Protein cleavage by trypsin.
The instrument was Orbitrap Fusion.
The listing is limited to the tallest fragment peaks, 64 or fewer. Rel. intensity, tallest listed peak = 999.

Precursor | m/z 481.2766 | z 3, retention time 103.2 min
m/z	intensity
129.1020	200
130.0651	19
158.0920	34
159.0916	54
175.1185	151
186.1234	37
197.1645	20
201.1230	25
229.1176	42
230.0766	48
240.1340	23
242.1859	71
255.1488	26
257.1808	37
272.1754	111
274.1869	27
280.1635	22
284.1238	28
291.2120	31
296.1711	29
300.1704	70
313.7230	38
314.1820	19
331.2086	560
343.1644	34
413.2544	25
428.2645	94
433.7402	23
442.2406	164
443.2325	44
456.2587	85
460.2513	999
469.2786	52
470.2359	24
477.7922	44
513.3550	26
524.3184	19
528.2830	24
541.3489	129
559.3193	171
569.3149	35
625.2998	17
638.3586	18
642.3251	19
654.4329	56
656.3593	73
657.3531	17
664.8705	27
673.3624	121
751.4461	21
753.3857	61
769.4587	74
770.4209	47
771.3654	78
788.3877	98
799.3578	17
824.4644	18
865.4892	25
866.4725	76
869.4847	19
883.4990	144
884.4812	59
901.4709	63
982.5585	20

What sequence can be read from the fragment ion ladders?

The precursor's neutral mass is 1440.808 Da, given m/z 481.2766 and charge 3+.

y ladder, read from the C-terminal end, beginning with water plus a proton (19.018):
y1 175.1185: +156.1007 = R
y2 274.1869: +99.0684 = V
y3 331.2086: +57.0217 = G
y4 460.2513: +129.0427 = E
y5 559.3193: +99.0680 = V
y6 673.3624: +114.0431 = N
y7 788.3877: +115.0253 = D
y8 901.4709: +113.0832 = L/I
Gap between the last y ion and the whole peptide (MH+): 540.34 = a stretch that the mass alone does not identify

b series, read from the N-terminus, starting from a proton (1.007):
b2 242.1859: +241.1786 = perhaps K + L/I (order unknown)
b3 428.2645: +186.0786 = W
b4 541.3489: +113.0844 = L/I
b5 654.4329: +113.0840 = L/I
b6 769.4587: +115.0258 = D
b7 883.4990: +114.0403 = N

The steps fix [241.1786]WLLDNVEGVR, where a mass stands for residues that they leave open. Mass does not tell L from I, so L stands for either.

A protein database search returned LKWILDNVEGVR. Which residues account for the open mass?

- LK: calculated 241.179, observed 241.1786
Its calculated mass is 1440.809 Da, and the precursor gives 1440.808.

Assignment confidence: very strong
Fragment annotation:
158.0920 y1-NH3+
159.0916 imm(W)
175.1185 y1+
201.1230 int. LD-CO
229.1176 int. LD
230.0766 int. DN
242.1859 b2+
272.1754 int. WI-CO
274.1869 y2+
280.1635 y5++
300.1704 int. WI
314.1820 y3-NH3+
331.2086 y3+
413.2544 int. WIL
428.2645 b3+
433.7402 b7-NH3++
442.2406 y4-H2O+
460.2513 y4+
513.3550 a4+
524.3184 b4-NH3+
528.2830 int. WILD
541.3489 b4+
559.3193 y5+
654.4329 b5+
656.3593 y11-NH3++
664.8705 y11++
673.3624 y6+
751.4461 b6-H2O+
769.4587 b6+
771.3654 y7-NH3+
788.3877 y7+
865.4892 b7-H2O+
866.4725 b7-NH3+
883.4990 b7+
901.4709 y8+